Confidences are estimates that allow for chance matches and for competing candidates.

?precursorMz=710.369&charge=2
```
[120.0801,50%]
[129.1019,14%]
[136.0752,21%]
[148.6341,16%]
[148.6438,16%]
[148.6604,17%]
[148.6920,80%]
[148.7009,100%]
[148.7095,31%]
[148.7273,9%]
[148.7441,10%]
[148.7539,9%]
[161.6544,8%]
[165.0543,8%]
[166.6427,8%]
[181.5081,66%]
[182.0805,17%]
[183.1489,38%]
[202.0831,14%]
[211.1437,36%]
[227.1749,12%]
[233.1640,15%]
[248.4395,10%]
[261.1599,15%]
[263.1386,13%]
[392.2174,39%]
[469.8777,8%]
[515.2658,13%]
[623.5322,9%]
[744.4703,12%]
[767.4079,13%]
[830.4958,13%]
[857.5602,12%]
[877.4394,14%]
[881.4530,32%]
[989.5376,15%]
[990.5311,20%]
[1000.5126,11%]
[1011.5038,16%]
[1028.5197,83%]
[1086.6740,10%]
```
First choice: KYSQFINFPIY
Conf.: likely
Assignments: 120.08 is Imm-F, 136.08 is Imm-Y, 182.08 is y1, 392.22 is y3, 767.41 is b6, 881.45 is b7, 1028.52 is b8

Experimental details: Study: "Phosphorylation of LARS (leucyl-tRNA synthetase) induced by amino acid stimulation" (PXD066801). Organism: Homo sapiens. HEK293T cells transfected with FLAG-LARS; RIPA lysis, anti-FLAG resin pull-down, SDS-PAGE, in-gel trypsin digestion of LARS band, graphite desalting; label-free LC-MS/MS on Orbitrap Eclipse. Sample conditions: strain: HEK293T; material: cells; genotype: overexpression of FLAG-tagged LARS; extract: anti-FLAG affinity purification, in-gel digest of LARS band. Proteins were cut into peptides with trypsin. Mass spectrometer used: Orbitrap Eclipse.